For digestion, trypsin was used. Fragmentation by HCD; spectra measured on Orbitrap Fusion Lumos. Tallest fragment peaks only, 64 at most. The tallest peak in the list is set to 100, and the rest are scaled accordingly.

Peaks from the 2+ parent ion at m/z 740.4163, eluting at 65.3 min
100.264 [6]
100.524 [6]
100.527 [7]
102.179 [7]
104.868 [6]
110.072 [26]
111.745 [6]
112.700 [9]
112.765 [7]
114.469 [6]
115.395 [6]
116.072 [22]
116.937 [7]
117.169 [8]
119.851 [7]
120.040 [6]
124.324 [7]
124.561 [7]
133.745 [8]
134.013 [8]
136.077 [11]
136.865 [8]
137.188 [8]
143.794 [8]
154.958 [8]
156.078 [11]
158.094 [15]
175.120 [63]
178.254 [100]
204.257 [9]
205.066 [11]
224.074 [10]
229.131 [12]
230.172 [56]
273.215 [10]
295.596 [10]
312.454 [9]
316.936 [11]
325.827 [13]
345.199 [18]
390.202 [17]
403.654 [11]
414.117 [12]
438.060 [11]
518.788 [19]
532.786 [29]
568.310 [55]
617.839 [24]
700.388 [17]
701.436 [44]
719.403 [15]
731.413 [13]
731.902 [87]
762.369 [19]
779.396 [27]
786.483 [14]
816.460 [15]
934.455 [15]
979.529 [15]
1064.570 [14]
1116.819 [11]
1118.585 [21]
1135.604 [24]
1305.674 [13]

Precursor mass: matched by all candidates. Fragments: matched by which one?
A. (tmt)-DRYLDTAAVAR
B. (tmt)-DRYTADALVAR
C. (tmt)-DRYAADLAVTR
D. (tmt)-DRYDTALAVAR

(D)
Count the b and y ions that match: 9 for A, 7 for B, 6 for C and 11 for D.

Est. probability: 0.99
What each peak is: imm Y = 136.077 | y1-NH3 = 158.094 | y1 = 175.120 | y2-NH3 = 229.131 | whole tag = 230.172 | b1 = 345.199 | b7 2+ = 532.786 | b8 2+ = 568.310 | b9 2+ = 617.839 | y7 = 701.436 | p-H2O 2+ = 731.413 | p-NH3 2+ = 731.902 | b4-NH3 = 762.369 | b4 = 779.396 | y8 = 816.460 | b6-NH3 = 934.455 | y9 = 979.529 | b7 = 1064.570 | b8-NH3 = 1118.585 | b8 = 1135.604